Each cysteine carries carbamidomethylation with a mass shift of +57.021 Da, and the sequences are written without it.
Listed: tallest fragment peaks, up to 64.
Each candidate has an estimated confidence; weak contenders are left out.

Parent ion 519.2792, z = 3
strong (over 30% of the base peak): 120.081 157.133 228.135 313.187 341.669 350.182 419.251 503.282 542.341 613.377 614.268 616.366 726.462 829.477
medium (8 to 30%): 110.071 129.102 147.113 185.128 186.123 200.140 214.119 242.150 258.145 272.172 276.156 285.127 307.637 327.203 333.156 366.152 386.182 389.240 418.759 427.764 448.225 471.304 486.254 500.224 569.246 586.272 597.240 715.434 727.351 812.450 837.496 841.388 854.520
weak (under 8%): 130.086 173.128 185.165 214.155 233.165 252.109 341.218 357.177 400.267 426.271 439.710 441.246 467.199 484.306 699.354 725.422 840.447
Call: FTHNNINVLNLEK (99%)
Mass error: +0.2 ppm; Cleavages seen: 10 of 12; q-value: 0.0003; Neutral mass: 1554.816 Da; Order not shown by the fragments: F1-H3
Annotation:
110.071	immonium H
120.081	immonium F
129.102	y1-18
130.086	y1-17
147.113	y1
258.145	y2-18
276.156	y2
307.637	b5^2
327.203	int. INV
341.218	int. LNL
357.177	int. NLE
366.152	int. HNN
386.182	b3
389.240	y3
441.246	int. NINV
467.199	int. THNN
486.254	y4-17
500.224	b4
503.282	y4
586.272	a5
597.240	b5-17
614.268	b5
616.366	y5
699.354	a6
715.434	y6
727.351	b6
812.450	y7-17
829.477	y7
841.388	b7

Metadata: Proteolysis was carried out with trypsin. MS2 spectra: HCD, acquired on Orbitrap Exploris 480.